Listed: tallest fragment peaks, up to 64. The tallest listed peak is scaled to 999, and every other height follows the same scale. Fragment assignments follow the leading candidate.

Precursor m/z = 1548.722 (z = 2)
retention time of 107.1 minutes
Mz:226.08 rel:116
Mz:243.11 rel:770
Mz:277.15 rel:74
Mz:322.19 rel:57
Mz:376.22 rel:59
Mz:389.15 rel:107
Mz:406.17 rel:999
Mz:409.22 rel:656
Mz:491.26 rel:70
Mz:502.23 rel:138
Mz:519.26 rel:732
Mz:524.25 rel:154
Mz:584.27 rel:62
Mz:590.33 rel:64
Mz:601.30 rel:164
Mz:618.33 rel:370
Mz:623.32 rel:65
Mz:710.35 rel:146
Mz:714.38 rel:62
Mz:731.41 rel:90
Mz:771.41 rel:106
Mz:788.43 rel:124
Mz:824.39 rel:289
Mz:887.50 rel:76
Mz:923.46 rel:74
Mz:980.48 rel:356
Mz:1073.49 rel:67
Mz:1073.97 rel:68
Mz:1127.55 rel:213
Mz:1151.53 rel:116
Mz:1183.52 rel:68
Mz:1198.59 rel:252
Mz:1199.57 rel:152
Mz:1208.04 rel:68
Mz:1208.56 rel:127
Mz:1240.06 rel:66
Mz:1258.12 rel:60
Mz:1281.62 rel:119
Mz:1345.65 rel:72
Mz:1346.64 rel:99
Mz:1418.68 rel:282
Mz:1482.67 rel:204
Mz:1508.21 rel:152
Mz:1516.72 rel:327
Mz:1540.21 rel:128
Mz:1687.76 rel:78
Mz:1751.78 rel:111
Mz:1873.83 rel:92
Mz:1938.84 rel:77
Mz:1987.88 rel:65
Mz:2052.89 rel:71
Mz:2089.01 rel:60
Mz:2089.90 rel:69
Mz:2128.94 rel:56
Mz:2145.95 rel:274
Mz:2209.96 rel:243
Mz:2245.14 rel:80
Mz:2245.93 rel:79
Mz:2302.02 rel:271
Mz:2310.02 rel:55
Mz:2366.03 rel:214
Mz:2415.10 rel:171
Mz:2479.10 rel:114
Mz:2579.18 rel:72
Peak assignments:
m/z 322.19: y2+ +FR
m/z 409.22: y3+ +S
m/z 524.25: y4+ +D
m/z 623.32: y5+ +V
m/z 710.35: y6+ +S
m/z 824.39: y7+ +N
m/z 923.46: y8+ +V
m/z 980.48: y9+ +G
m/z 1127.55: y10+ +F
m/z 1198.59: y11+ +A
m/z 1482.67: y13+ +HM[+15.9949]
m/z 2209.96: y20+
m/z 2366.03: y22+ +GV
m/z 1183.52: y22++
m/z 2479.10: y23+ +L
m/z 1240.06: y23++
m/z 243.11: b2+ +NQ
m/z 406.17: b3+ +Y
m/z 519.26: b4+ +L
m/z 618.33: b5+ +V
m/z 731.41: b6+ +L
m/z 788.43: b7+ +G
m/z 887.50: b8+ +V
m/z 1418.68: y13-CH4SO+
m/z 1873.83: y17-CH4SO+
m/z 1987.88: y18-CH4SO+
m/z 2145.95: y20-CH4SO+
m/z 2302.02: y22-CH4SO+
m/z 1151.53: y22-CH4SO++
m/z 2415.10: y23-CH4SO+
m/z 226.08: b2-NH3+
m/z 389.15: b3-NH3+
m/z 502.23: b4-NH3+
m/z 601.30: b5-NH3+
m/z 714.38: b6-NH3+
m/z 771.41: b7-NH3+
m/z 491.26: a4+
m/z 590.33: a5+
m/z 1516.72: precursor-CH4SO++
m/z 1540.21: precursor-NH3++
m/z 277.15: internal YL
m/z 376.22: internal YLV
Possible identities:
* NQYLVLGVGTNWN[-17.0265]GDHM[+15.9949]AFGVNSVDSFR | 35%
* NQYLVLGVGTN[-17.0265]WNGDHM[+15.9949]AFGVNSVDSFR | 35%
* anything else | 30%
Precursor neutral mass: 3095.429 Da

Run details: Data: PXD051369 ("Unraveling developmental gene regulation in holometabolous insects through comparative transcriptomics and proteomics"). The sample under study is from Bombyx mori. The sample: material: whole animal; time: egg, freshly laid (white); stage: egg. Protein digestion was performed with trypsin. The instrument was Orbitrap Exploris 480, and the fragmentation method was HCD.